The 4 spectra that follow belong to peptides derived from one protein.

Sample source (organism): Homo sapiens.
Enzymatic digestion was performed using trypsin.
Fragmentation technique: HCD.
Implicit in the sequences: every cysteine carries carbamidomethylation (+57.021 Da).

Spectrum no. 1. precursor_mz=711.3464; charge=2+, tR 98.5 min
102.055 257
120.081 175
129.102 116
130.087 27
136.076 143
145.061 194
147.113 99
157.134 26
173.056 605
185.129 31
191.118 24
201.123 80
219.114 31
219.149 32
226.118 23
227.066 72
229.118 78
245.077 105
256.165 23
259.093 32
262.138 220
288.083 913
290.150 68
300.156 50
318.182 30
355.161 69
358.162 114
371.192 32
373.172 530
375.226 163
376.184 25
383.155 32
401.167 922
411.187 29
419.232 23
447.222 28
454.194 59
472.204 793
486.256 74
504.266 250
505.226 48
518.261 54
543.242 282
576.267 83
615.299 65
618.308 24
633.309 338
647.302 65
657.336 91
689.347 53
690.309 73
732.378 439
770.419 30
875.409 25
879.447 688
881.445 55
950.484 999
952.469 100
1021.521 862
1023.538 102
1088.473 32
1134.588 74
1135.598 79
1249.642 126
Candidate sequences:
1. [Carbamyl]-EDLAAFVEELDK 99%
Matched peaks:
- imm. E, 102.055
- imm. F, 120.081
- y1-H2O, 129.102
- y1-NH3, 130.087
- a1, 145.061
- y1, 147.113
- int. LA-CO, 157.134
- b1, 173.056
- int. LA, 185.129
- int. AF-CO, 191.118
- int. DL-CO, 201.123
- int. AF, 219.114
- int. DL, 229.118
- int. LAA, 256.165
- int. EE, 259.093
- y2, 262.138
- b2, 288.083
- int. AAF, 290.150
- int. DLA, 300.156
- int. AFV, 318.182
- int. VEE, 358.162
- int. DLAA, 371.192
- a3, 373.172
- y3, 375.226
- int. FVE, 376.184
- b3-H2O, 383.155
- b3, 401.167
- int. AFVE, 447.222
- b4-H2O, 454.194
- b4, 472.204
- y4-H2O, 486.256
- y4, 504.266
- int. FVEE, 505.226
- b5, 543.242
- y5-H2O, 615.299
- y5, 633.309
- b6, 690.309
- y6, 732.378
- y7, 879.447
- y8, 950.484
- y9, 1021.521
- y11, 1249.642

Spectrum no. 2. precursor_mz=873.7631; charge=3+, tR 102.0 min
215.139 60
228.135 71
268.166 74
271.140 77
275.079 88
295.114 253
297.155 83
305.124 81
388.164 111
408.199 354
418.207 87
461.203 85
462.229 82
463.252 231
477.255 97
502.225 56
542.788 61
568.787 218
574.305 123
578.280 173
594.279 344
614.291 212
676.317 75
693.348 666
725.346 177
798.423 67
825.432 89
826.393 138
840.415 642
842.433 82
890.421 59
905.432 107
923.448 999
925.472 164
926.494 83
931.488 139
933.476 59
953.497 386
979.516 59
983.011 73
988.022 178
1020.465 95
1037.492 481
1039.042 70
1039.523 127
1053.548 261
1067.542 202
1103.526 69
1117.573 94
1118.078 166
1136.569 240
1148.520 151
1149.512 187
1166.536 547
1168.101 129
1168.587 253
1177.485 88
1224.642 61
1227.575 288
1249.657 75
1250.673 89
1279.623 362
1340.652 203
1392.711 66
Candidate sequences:
1. [Carbamyl]-NHIWVFINCLIENPTFDSQTK 99%
Matched peaks:
- int. IN, 228.135
- int. NC, 275.079
- b2, 295.114
- int. INC, 388.164
- b3, 408.199
- int. PTFD, 461.203
- y8++, 462.229
- y4, 463.252
- b7++, 477.255
- y5, 578.280
- b4, 594.279
- b9++, 614.291
- b5-NH3, 676.317
- b5, 693.348
- y6, 725.346
- y7, 826.393
- b6, 840.415
- y8-H2O, 905.432
- y8, 923.448
- b7, 953.497
- y9-NH3, 1020.465
- y9, 1037.492
- b8, 1067.542
- y10-H2O, 1148.520
- y10-NH3, 1149.512
- y10, 1166.536
- b9, 1227.575
- y11, 1279.623
- b10, 1340.652
- y12, 1392.711

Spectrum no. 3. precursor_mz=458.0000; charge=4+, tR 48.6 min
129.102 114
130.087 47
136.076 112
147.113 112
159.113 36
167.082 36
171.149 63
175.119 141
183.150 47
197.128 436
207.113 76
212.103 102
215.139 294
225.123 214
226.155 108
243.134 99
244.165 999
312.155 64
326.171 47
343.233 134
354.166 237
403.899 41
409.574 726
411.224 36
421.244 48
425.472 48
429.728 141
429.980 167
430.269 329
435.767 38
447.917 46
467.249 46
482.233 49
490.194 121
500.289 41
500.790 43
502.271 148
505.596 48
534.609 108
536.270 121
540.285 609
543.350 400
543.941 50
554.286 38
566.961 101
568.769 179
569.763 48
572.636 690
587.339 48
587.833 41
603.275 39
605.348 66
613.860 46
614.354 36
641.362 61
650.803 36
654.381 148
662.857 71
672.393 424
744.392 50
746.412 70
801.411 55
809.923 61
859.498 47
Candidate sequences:
1. LPNYDAREIVNNVRR 98%
Matched peaks:
- imm. Y, 136.076
- y1, 175.119
- a2, 183.150
- y10+++, 409.574
- y14++++, 429.728
- y14++++ isotope, 429.980
- y7++, 435.767
- y11+++, 447.917
- int. PNYD, 490.194
- y8++, 500.289
- y8++ isotope, 500.790
- y12+++, 502.271
- y13+++, 540.285
- y14+++, 572.636
- b5, 603.275
- y10-NH3++, 605.348
- y10++, 613.860
- y11-NH3++, 662.857
- y12-NH3++, 744.392
- y13-NH3++, 801.411
- y13++, 809.923

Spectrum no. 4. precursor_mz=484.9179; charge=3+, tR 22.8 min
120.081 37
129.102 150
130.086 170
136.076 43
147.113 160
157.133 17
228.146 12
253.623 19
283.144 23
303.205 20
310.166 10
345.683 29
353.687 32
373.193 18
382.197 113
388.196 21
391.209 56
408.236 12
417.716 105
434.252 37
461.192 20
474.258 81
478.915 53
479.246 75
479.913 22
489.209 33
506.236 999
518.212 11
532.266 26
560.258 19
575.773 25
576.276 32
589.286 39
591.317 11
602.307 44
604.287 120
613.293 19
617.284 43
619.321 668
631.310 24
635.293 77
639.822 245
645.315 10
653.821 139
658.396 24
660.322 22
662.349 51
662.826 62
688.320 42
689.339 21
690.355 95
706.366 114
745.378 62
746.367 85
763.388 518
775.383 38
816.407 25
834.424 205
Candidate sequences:
1. RAYDLAGSCRGVK 99%
Matched peaks:
- y1-H2O, 129.102
- y1-NH3, 130.086
- imm. Y, 136.076
- y1, 147.113
- b2, 228.146
- b4++, 253.623
- y3, 303.205
- b5++, 310.166
- b6++, 345.683
- y6++, 353.687
- b3-H2O, 373.193
- y7++, 382.197
- b3, 391.209
- b8++, 417.716
- int. GSCR, 461.192
- y9++, 474.258
- parent-H2O+++, 478.915
- parent-NH3+++, 479.246
- b4-NH3, 489.209
- b4, 506.236
- b10++, 575.773
- b10++ isotope, 576.276
- y5-NH3, 602.307
- b11++, 604.287
- b5, 619.321
- y12-H2O++, 639.822
- b12-NH3++, 645.315
- b12++, 653.821
- y6-NH3, 689.339
- b6, 690.355
- y6, 706.366
- y7-H2O, 745.378
- y7-NH3, 746.367
- y7, 763.388
- b8-H2O, 816.407

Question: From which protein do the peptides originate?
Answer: DNA topoisomerase 2-beta (TOP2B, Q02880).